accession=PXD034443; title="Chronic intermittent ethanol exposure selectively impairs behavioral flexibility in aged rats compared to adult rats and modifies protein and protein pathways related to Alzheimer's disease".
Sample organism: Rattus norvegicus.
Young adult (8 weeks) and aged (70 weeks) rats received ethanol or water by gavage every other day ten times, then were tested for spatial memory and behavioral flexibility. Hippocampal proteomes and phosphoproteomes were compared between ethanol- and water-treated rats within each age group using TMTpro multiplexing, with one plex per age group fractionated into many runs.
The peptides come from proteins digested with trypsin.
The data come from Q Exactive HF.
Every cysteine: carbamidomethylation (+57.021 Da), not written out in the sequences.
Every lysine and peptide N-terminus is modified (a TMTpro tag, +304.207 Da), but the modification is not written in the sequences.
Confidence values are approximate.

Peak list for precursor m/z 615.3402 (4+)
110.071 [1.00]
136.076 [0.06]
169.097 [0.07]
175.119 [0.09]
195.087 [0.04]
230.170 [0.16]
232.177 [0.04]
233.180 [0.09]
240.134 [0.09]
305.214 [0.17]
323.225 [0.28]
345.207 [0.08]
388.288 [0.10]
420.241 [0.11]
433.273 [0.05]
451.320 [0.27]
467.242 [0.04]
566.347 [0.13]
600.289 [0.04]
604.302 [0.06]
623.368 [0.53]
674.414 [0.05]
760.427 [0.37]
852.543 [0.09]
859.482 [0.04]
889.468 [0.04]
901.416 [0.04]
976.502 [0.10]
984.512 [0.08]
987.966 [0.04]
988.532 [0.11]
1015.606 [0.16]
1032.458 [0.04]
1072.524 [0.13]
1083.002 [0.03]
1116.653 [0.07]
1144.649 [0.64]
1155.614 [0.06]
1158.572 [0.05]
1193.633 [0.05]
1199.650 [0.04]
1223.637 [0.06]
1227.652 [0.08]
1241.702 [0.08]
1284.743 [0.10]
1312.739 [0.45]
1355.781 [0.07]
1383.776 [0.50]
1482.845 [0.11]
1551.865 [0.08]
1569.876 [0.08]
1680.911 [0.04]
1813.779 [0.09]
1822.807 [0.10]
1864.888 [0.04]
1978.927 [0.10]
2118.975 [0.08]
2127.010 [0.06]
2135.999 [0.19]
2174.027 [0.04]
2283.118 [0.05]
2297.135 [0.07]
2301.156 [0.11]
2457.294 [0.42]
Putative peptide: DKYEPAAVSEHGDK [0.99]
Chemical formula: C90[13C]21H175N21[15N]6O34; Calculated mass: 2457.3321 Da; Error: -0.2 ppm; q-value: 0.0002; From protein: Sodium/potassium-transporting ATPase subunit alpha-1 (Atp1a1, P06685); Species: Rattus norvegicus
Peak labels:
imm(H) 110.07
b4 1144.65
y3 623.37
b7 1383.78
b6 1312.74
y4 760.43
y1 451.32
tag ion 305.21
b3 1015.61
y2 566.35
b8 1482.85
b1 420.24
a6 1284.74
y6 976.50
internal-PAA 240.13
b2 852.54
b5 1241.70
b9-18 1551.87
b9 1569.88
internal-PA 169.10
a4 1116.65
a7 1355.78
imm(Y) 136.08
internal-HG 195.09
b10-18 1680.91
y5 889.47